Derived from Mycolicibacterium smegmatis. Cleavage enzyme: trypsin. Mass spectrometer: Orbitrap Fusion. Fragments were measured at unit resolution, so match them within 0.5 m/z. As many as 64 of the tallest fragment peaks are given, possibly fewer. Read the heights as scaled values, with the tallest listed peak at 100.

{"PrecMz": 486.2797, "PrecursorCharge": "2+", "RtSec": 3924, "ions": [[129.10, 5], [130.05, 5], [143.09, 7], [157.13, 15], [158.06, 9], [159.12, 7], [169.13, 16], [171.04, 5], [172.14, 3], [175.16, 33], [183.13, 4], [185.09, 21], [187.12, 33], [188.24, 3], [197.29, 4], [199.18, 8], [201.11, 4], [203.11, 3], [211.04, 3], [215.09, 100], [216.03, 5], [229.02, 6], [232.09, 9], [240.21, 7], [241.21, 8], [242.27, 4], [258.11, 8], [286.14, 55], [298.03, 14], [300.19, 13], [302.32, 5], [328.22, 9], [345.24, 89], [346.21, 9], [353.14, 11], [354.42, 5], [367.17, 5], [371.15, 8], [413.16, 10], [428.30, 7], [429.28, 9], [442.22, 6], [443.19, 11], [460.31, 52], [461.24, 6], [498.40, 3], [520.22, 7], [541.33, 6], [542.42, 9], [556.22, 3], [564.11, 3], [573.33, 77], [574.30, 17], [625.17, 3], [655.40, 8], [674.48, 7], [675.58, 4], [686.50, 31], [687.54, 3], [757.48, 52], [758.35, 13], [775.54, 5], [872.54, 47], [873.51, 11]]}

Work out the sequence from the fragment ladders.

Neutral mass 970.545 Da (precursor m/z 486.2797, 2+).

y series, C-terminal end first, starting from the mass of water plus a proton (19.018):
y1 175.16: +156.14 = R
y2 232.09: +56.93 = G
y3 345.24: +113.15 = L/I
y4 460.31: +115.07 = D
y5 573.33: +113.02 = L/I
y6 686.50: +113.17 = L/I
y7 757.48: +70.98 = A
y8 872.54: +115.06 = D
Gap from the last y ion to MH+: 99.01 = V

Starting from a proton (1.007), the b series reads from the N-terminus:
b2 215.09: +214.08 = a gap that may be D + V, or L/I + T (this step gives no order)
b3 286.14: +71.05 = A

Sequence matched: VDALLDLGR (theoretical mass 970.545 Da). These steps cannot tell L from I.

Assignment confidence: firm, 99%
Peak annotations:
m/z 157.13: y1-H2O
m/z 175.16: y1
m/z 187.12: a2
m/z 215.09: b2
m/z 232.09: y2
m/z 258.11: a3
m/z 286.14: b3
m/z 328.22: y3-NH3
m/z 345.24: y3
m/z 442.22: y4-H2O
m/z 443.19: y4-NH3
m/z 460.31: y4
m/z 461.24: y4 iso1
m/z 573.33: y5
m/z 574.30: y5 iso1
m/z 686.50: y6
m/z 687.54: y6 iso1
m/z 757.48: y7
m/z 758.35: y7 iso1
m/z 872.54: y8
m/z 873.51: y8 iso1